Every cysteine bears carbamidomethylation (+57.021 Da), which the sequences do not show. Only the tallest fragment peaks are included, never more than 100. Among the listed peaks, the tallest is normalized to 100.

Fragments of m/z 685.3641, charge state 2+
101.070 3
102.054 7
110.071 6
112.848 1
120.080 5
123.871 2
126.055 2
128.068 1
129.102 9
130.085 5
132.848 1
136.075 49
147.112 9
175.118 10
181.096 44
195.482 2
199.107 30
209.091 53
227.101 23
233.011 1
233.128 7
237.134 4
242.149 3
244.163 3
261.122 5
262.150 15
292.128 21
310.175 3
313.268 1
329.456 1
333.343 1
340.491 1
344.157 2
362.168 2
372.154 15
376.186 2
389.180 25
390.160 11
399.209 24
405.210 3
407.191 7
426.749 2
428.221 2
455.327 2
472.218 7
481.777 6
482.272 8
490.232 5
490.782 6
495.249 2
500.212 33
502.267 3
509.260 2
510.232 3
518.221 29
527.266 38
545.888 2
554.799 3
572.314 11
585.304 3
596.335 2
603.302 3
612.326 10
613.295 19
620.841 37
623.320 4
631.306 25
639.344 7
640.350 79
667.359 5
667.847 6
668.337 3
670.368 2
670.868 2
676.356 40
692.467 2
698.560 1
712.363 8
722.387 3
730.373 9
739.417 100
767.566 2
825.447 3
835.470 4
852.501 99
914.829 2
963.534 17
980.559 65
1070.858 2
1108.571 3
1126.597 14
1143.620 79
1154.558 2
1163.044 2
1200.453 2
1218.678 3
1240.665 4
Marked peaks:
175.118  y1
262.150  y2
399.209  y3
527.266  y4
640.350  y5
739.417  y6
852.501  y7
426.749  y7²⁺
980.559  y8
490.782  y8²⁺
1143.620  y9
572.314  y9²⁺
1240.665  y10
620.841  y10²⁺
227.101  b2
390.160  b3
518.221  b4
631.306  b5
730.373  b6
1108.571  b9
509.260  y4-H2O
623.320  y5-NH3
722.387  y6-NH3
835.470  y7-NH3
963.534  y8-NH3
481.777  y8-H2O²⁺
482.272  y8-NH3²⁺
1126.597  y9-NH3
612.326  y10-NH3²⁺
209.091  b2-H2O
372.154  b3-H2O
500.212  b4-H2O
613.295  b5-H2O
712.363  b6-H2O
825.447  b7-H2O
102.054  a1
199.107  a2
362.168  a3
676.356  parent-H2O²⁺
233.128  internal-PY-CO
242.149  internal-QL
261.122  internal-PY
292.128  internal-YQ
389.180  internal-PYQ
405.210  internal-YQL
101.070  immonium Q
110.071  immonium H
136.075  immonium Y
Peptide: [Acetyl]-SPYQLVLQHSR (very high, 99%)
PTMs: acetylation on the N-terminus
Elemental formula: C61H96N18O18
Theoretical neutral mass: 1368.7150 Da
Matched intensity: 85%
Observed mass: 1368.714 Da
Stretches of unproven order: none

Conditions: Source species: Homo sapiens. Protein cleavage by trypsin. The fragmentation method was HCD.